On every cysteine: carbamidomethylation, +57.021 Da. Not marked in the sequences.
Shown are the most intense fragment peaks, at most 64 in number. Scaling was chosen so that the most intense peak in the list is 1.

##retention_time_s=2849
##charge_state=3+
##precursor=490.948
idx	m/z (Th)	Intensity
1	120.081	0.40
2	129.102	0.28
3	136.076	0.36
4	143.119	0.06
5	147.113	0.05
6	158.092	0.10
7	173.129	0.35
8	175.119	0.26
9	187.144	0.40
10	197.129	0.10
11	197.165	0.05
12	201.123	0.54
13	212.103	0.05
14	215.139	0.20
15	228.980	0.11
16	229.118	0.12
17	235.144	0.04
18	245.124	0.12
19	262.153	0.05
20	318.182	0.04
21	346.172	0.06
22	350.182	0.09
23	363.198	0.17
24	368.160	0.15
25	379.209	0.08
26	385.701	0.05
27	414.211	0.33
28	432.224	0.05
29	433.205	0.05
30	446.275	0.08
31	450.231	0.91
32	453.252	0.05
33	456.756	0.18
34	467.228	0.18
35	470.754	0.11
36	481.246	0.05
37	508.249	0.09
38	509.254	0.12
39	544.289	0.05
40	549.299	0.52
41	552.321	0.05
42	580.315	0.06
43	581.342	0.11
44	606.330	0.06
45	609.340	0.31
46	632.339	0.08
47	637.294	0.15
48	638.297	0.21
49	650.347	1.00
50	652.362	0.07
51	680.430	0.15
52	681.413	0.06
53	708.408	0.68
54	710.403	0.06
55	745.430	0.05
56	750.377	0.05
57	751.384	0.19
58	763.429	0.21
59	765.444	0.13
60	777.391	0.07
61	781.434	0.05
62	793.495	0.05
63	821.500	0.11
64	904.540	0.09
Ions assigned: [(175.119, "y1+"), (262.153, "y2+"), (363.198, "y3+"), (450.231, "y4+"), (549.299, "y5+"), (650.347, "y6+"), (763.429, "y7+"), (446.275, "b4+"), (609.340, "b5+"), (708.408, "b6+"), (821.500, "b7+"), (158.092, "y1-NH3+"), (245.124, "y2-NH3+"), (346.172, "y3-NH3+"), (432.224, "y4-H2O+"), (433.205, "y4-NH3+"), (632.339, "y6-H2O+"), (606.330, "y11-H2O++"), (581.342, "a5+"), (793.495, "a7+"), (173.129, "int. TV-CO"), (187.144, "int. IT-CO"), (197.129, "int. IT-H2O"), (201.123, "int. TV"), (215.139, "int. IT"), (318.182, "int. LGF"), (368.160, "int. GFY"), (467.228, "int. GFYV"), (481.246, "int. LGFY"), (120.081, "F immonium"), (136.076, "Y immonium")]
Candidate: KLGFYVITVSTSR (confidence 0.99)
Modifications: none
Chemical formula: C68H111N17O19
Backbone bonds with an ion: 9 of 12
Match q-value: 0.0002
Measured neutral mass: 1469.822 Da

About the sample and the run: Sample conditions: organism: Metallosphaera javensis; material: whole cells; treatment: none (host monoculture). Proteins were subjected to digestion with trypsin. Measured on Orbitrap Exploris 480 (HCD).